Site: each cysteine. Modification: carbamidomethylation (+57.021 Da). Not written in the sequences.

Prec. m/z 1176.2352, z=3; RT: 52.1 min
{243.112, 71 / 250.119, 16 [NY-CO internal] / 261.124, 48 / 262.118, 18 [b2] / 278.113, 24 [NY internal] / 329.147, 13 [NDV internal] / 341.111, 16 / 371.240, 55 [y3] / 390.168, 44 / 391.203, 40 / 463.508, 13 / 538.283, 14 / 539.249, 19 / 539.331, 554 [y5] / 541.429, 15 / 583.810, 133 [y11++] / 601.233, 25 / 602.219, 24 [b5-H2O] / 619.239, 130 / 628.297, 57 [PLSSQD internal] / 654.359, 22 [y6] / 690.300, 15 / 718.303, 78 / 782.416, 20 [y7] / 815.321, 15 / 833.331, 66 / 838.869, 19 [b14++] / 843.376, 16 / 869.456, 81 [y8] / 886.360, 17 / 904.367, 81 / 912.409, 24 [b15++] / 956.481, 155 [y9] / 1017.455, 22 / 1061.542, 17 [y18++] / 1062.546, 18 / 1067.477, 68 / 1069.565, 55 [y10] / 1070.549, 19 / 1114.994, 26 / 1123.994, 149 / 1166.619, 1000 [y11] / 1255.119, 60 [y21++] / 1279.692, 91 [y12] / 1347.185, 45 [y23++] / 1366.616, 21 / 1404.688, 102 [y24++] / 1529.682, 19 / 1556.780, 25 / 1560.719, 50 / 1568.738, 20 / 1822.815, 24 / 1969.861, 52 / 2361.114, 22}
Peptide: (+43.01)-AFENDVDALCNLRDFFNYLPLSSQDPAPVR
How sure: 80%
Lower-ranked matches: -
Neutral mass: 3525.684 Da

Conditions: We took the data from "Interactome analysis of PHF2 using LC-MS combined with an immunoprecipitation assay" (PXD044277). The biological source of the sample is Homo sapiens. Sample conditions: strain: HepG2; material: cells; genotype: overexpression of Flag/SBP-tagged PHF2; extract: streptavidin affinity pull-down; treatment: bait: Flag/SBP-PHF2. The protease here was trypsin. Mass spectrometer: Q Exactive. Fragmentation method: HCD.